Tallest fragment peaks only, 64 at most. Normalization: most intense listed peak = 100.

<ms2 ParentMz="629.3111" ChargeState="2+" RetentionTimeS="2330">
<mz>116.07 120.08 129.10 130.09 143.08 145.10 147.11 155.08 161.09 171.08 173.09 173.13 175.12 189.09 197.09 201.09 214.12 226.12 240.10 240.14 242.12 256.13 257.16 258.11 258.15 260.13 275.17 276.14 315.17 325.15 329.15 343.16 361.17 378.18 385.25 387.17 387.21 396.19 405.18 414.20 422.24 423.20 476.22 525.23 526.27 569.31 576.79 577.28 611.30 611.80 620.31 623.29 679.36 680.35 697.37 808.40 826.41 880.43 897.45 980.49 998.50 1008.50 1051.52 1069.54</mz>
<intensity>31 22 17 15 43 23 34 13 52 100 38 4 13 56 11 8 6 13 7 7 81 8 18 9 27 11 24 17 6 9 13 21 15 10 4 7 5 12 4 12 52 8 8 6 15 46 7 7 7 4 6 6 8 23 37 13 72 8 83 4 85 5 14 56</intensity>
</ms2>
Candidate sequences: {"STATAEQFFQK": "99%"}
Elemental formula: C56H84N14O19 | Monoisotopic mass: 1256.6037 Da | Mass error: +3.1 ppm | Cleavages seen: 9 of 10 | Source protein: Protein kinase C-binding protein NELL2 (NELL2, Q99435) | Precursor neutral mass: 1256.608 Da | Order not fixed by the main ion series: S1-T2
Fragment ions: y1 at 147.11, y2 at 275.17, y3 at 422.24, y4 at 569.31, y5 at 697.37, y6 at 826.41, y7 at 897.45, y8 at 998.50, y9 at 1069.54, b2 at 189.09, b3 at 260.13, b4 at 361.17, y1-18 at 129.10, y1-17 at 130.09, y2-18 at 257.16, y2-17 at 258.15, y5-17 at 680.35, y7-17 at 880.43, y8-18 at 980.49, y9-18 at 1051.52, y9-18^2+ at 526.27, y10-18^2+ at 576.79, y10-17^2+ at 577.28, b2-18 at 171.08, b3-18 at 242.12, b4-18 at 343.16, b5-18 at 414.20, a2 at 161.09, precursor-18^2+ at 620.31, int(TA-28) at 145.10, int(TA-18) at 155.08, int(TA) at 173.09, int(AE) at 201.09, int(EQ-18) at 240.10, int(EQ) at 258.11, int(QF) at 276.14, int(AEQ) at 329.15, int(EQF-18) at 387.17, int(EQF) at 405.18, int(QFF) at 423.20, int(AEQF) at 476.22, immonium F at 120.08

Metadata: Organism(s): Homo sapiens. The method of fragmentation was HCD.